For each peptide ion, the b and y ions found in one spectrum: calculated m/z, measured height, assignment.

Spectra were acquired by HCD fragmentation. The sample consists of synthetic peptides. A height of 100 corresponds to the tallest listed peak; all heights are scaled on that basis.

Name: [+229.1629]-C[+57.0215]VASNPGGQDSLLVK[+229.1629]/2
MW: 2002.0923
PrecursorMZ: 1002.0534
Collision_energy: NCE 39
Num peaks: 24
376.276 66 y1
390.201 100 b1
475.344 33 y2
489.269 54 b2
560.306 54 b3
588.428 26 y3
647.338 38 b4
701.512 8 y4
761.381 60 b5
788.544 22 y5
858.434 3 b6
903.571 6 y6
915.456 6 b7
972.477 5 b8
1031.630 3 y7
1088.651 5 y8
1100.536 3 b9
1145.673 3 y9
1215.562 7 b10
1242.725 16 y10
1302.595 6 b11
1415.679 2 b12
1514.838 2 y13
1528.763 1 b13

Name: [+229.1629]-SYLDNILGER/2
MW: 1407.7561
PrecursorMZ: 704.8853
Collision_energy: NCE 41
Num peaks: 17
175.119 93 y1
304.162 6 y2
317.202 38 b1
361.183 15 y3
474.267 15 y4
480.266 39 b2
587.351 8 y5
593.350 24 b3
701.394 92 y6
708.377 98 b4
816.421 12 y7
822.419 100 b5
929.505 10 y8
935.504 18 b6
1048.588 4 b7
1092.568 9 y9
1105.609 2 b8

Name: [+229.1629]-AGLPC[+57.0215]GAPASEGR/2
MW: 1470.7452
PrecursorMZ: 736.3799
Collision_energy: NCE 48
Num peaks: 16
175.119 29 y1
232.140 47 y2
301.207 57 b1
358.229 100 b2
361.183 4 y3
448.215 4 y4
471.313 42 b3
519.252 1 y5
616.305 9 y6
687.342 2 y7
728.396 3 b5
744.363 4 y8
785.418 6 b6
856.455 3 b7
904.394 2 y9
1001.447 5 y10

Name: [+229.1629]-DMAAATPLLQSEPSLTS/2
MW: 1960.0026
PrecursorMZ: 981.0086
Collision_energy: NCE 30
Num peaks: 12
345.197 6 b1
504.266 84 y5
547.275 9 b3
618.312 13 b4
689.349 30 b5
790.397 100 b6
1000.534 37 b8
1113.618 36 b9
1171.620 8 y11
1241.676 21 b10
1328.708 12 b11
1457.751 55 b12

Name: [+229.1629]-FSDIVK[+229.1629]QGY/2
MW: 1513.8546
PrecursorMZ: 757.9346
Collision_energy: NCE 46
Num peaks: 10
182.081 1 y1
377.239 11 b1
464.271 7 b2
574.858 1 b6²⁺
579.298 100 b3
692.382 19 b4
724.419 7 y4
791.450 8 b5
823.488 2 y5
936.572 2 y6

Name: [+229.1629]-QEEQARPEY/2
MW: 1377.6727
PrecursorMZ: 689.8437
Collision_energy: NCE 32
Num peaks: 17
182.081 3 y1
311.124 2 y2
358.229 27 b1
408.177 44 y3
486.259 100 b6²⁺
487.271 37 b2
534.785 3 b7²⁺
564.278 6 y4
599.307 54 b8²⁺
616.314 35 b3
635.315 6 y5
744.373 32 b4
763.373 27 y6
815.410 23 b5
892.416 24 y7
971.511 12 b6
1021.458 31 y8

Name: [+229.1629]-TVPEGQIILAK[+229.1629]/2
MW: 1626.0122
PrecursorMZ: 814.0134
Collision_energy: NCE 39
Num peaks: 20
331.218 100 b1
376.276 33 y1
430.286 72 b2
447.313 30 y2
560.397 25 y3
599.374 1 y9²⁺
656.382 7 b4
673.481 16 y4
713.403 3 b5
786.565 6 y5
841.462 12 b6
914.624 1 y6
954.546 8 b7
971.645 6 y7
1067.630 7 b8
1100.688 2 y8
1180.714 5 b9
1197.740 22 y9
1251.751 2 b10
1296.809 2 y10

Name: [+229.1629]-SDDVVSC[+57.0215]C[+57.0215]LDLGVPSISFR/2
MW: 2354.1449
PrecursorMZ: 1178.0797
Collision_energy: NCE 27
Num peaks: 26
175.119 13 y1
317.202 10 b1
409.219 19 y3
432.229 43 b2
547.256 93 b3
609.336 5 y5
646.325 30 b4
706.388 100 y6
745.393 54 b5
805.457 6 y7
832.425 11 b6
862.478 20 y8
975.562 98 y9
992.456 8 b7
1090.589 11 y10
1203.673 6 y11
1265.570 10 b9
1363.704 7 y12
1380.597 44 b10
1493.681 6 b11
1523.734 4 y13
1550.703 4 b12
1610.766 12 y14
1649.771 24 b13
1709.835 6 y15
1808.903 9 y16

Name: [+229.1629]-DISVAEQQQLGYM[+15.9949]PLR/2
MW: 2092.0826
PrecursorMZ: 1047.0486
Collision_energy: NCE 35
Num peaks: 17
175.119 22 y1
345.197 100 b1
385.256 25 y3
458.281 35 b2
532.291 2 y4
545.313 48 b3
644.382 31 b4
715.419 23 b5
752.376 3 y6
844.461 17 b6
972.520 12 b7
1100.578 8 b8
1228.637 8 b9
1341.721 5 b10
1398.743 3 b11
1449.715 2 y12
1561.806 3 b12

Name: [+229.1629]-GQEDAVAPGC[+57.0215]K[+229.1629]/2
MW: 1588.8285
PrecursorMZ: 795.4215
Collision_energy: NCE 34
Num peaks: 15
287.192 15 b1
376.276 18 y1
415.250 15 b2
544.293 14 b3
593.328 11 y3
659.320 96 b4
690.381 100 y4
730.357 62 b5
761.418 37 y5
829.425 45 b6
860.486 6 y6
900.462 35 b7
931.523 10 y7
997.515 1 b8
1046.550 4 y8

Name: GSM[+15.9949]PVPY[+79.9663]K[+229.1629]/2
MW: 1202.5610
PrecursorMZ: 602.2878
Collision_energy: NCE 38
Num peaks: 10
292.096 13 b3
376.276 21 y1
389.149 5 b4
408.217 2 y4²⁺
456.743 3 y5²⁺
488.217 3 b5
619.305 5 y2
716.358 100 y3
815.427 5 y4
912.479 14 y5